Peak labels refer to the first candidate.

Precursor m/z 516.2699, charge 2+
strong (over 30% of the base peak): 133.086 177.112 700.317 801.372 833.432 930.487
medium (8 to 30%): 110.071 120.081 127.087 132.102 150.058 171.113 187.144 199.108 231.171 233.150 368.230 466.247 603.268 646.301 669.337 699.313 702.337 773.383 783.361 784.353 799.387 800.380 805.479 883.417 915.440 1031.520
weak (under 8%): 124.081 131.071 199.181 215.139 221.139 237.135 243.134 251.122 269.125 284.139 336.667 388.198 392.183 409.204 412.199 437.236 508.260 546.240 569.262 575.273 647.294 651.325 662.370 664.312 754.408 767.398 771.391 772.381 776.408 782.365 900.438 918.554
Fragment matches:
- y1 +L, 132.102
- y2 +V, 231.171
- y3 +H, 368.230
- y5 +FF, 662.370
- y6 +N, 776.408
- y7 +G, 833.432
- y8 +P, 930.487
- b2 +TP, 199.108
- b6, 664.312
- b7 +H, 801.372
- b8 +V, 900.438
- b6-H2O, 646.301
- b7-H2O, 783.361
- b7-NH3, 784.353
- b7-H2O++, 392.183
- b8-NH3, 883.417
- a2, 171.113
- internal-HV, 237.135
- internal-PGN, 269.125
- internal-PGNFFH, 700.317
- imm. H, 110.071
- imm. F, 120.081
Potential peptides:
1. TPGNFFHVL - 99%
Mods: none | Elemental formula: C50H70N12O12 | Calculated mass: 1030.5236 Da | Error: +1.6 ppm | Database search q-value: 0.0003 | Species: Homo sapiens | Measured neutral mass: 1030.525 Da

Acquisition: The sample derives from Homo sapiens. Sample conditions: material: primary tumor tissue (rectum); clinical group: rectum adenocarcinoma; extract: HLA class I peptides (W6/32 immunoprecipitation). Sample preparation did not include digestion with a protease. Instrument of acquisition: Orbitrap Ascend.